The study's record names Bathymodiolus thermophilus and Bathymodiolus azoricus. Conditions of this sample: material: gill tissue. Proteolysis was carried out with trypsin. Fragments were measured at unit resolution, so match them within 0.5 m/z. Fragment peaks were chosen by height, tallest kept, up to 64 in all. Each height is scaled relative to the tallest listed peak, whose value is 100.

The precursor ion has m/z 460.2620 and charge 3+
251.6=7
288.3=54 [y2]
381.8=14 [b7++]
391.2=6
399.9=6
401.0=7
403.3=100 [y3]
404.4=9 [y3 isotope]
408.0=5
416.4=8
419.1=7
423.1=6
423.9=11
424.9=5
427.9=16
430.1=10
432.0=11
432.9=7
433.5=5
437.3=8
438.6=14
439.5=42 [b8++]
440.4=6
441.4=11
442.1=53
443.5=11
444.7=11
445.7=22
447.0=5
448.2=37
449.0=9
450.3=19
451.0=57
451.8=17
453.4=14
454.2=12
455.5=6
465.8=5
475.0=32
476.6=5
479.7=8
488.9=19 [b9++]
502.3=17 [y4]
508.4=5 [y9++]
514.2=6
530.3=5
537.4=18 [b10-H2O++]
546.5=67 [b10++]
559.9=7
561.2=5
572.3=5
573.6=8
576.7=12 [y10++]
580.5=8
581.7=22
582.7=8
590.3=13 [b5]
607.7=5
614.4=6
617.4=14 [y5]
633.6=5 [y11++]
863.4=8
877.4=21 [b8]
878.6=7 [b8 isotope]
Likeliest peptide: IIHLLGDDVDIR [almost certain]
PTMs: none
Elemental formula: C61H103N17O19
Calculated mass: 1377.7616 Da
Error: +1.9 ppm
Matched intensity: 42%
Observed mass: 1377.764 Da
Residues the ladder does not order: G6-D7, I11-R12